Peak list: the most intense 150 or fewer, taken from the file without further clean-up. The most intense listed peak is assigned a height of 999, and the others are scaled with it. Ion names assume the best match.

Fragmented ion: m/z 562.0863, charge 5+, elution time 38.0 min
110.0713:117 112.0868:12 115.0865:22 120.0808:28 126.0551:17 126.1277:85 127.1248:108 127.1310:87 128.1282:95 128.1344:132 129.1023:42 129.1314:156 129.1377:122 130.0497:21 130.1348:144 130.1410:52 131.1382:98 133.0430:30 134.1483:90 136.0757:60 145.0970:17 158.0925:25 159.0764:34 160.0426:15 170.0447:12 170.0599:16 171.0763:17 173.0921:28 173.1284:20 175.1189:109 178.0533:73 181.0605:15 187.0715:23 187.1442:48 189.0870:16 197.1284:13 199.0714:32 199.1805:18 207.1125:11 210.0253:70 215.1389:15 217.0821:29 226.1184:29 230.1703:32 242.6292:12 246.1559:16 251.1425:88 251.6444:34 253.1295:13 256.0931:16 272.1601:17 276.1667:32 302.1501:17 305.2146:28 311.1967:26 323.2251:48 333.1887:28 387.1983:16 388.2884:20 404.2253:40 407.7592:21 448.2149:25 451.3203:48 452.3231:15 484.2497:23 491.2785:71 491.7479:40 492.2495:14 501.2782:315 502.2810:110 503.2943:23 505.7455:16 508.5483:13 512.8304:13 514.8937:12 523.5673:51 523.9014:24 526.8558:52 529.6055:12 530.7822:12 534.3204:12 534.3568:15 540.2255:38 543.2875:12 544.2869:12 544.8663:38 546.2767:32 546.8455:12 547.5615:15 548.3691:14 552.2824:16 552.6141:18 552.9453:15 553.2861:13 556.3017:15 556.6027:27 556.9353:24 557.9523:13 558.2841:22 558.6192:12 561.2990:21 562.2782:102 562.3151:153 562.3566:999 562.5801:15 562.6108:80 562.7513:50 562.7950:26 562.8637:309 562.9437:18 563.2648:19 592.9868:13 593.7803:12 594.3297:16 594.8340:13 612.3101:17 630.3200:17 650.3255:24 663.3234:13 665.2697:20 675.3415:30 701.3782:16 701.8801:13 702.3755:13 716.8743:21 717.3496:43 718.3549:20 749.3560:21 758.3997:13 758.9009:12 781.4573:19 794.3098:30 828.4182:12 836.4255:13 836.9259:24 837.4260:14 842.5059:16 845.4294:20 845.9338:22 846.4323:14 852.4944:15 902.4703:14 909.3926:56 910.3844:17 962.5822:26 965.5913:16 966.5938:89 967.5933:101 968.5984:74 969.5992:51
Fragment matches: 175.1189 y1, 276.1667 y2, 404.2253 y3, 501.2782 y4, 251.1425 y4++, 630.3200 y5, 717.3496 y6, 594.3297 b8++, 701.3782 b10++, 758.3997 b11++, 845.4294 b13++, 158.0925 y1-NH3, 387.1983 y3-NH3, 484.2497 y4-NH3, 242.6292 y4-NH3++, 612.3101 y5-H2O, 836.4255 b13-H2O++, 836.9259 b13-NH3++, 199.1805 a2, 272.1601 int(LTG), 110.0713 imm(H), 112.0868 imm(R-NH3), 133.0430 imm(C(cam)), 305.2146 tag ion, 126.1277 reporter ion, 127.1248 reporter ion, 127.1310 reporter ion, 128.1282 reporter ion, 128.1344 reporter ion, 129.1314 reporter ion, 129.1377 reporter ion, 130.1348 reporter ion, 130.1410 reporter ion, 131.1382 reporter ion, 134.1483 reporter ion, 251.6444 y4++ M+1, 502.2810 y4 M+1, 594.8340 b8++ M+1, 701.8801 b10++ M+1, 702.3755 b10++ M+2, 718.3549 y6 M+1, 758.9009 b11++ M+1, 837.4260 b13-NH3++ M+1, 845.9338 b13++ M+1, 846.4323 b13++ M+2
Possible peptides:
1. IISSHGC(+57.02)K(+304.21)VDNSSLTGESEPQTR - fairly high, 90%
Modifications: carbamidomethylation on C7 and a TMTpro tag on K8
Molecular formula: C109[13C]7H193N33[15N]2O43S
Explained intensity: 37%
Bond coverage: 10 of 22
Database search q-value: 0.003
Source protein: Sodium/potassium-transporting ATPase subunit alpha-2 (Atp1a2, Q6PIE5)
Organism: Mus musculus
Precursor neutral mass: 2805.395 Da
Order taken from the database: I1-K8, V9-D10, L14-E17

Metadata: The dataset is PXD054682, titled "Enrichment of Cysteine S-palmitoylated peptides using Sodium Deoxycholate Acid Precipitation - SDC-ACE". The study covers Acyrthosiphon pisum and Mus musculus. Recorded for this sample: material: tissue membrane protein fraction (pooled TMT mix of six tissues); tmt channels: kidney, heart, brain, liver, brown adipose tissue, white adipose tissue (2 replicates each), tissue mixture; extract: SDC-ACE enriched de-palmitoylated peptides; method: TMTpro labelling, high pH RP fractionation, Orbitrap Exploris 480, HCD; fraction: high pH fraction 04. The digest was prepared with trypsin. The experiment used HCD for fragmentation.